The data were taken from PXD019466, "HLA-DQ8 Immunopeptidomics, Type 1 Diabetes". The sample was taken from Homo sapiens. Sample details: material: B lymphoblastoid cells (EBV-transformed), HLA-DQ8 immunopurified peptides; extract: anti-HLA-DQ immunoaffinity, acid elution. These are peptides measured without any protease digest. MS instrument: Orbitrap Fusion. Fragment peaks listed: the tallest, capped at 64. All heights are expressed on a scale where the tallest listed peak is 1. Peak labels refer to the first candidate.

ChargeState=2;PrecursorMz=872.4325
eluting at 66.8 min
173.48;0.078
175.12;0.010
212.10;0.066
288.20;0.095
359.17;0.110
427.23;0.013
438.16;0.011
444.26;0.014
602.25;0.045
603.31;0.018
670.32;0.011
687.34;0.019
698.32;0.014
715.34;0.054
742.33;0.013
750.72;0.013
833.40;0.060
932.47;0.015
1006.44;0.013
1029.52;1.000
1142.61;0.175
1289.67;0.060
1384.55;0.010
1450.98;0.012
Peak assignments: [(175.12, "y1"), (288.20, "y2"), (603.31, "y5"), (833.40, "y7"), (932.47, "y8"), (1029.52, "y9"), (1142.61, "y10"), (1289.67, "y11"), (602.25, "b6"), (715.34, "b7"), (438.16, "b5-NH3"), (698.32, "b7-NH3"), (687.34, "a7"), (212.10, "internal-PN"), (359.17, "internal-PNF")]
Peptide call: GGEPNFLPVTEEADIR
Match confidence: firm
Other candidates: nothing close
Elemental formula: C76H118N20O27
Calculated mass: 1742.8475 Da
Precursor mass error: +1.7 ppm
Intensity explained: 91%
Cleavages seen: 8 of 15
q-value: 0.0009
Organism: Homo sapiens
Observed mass: 1742.850 Da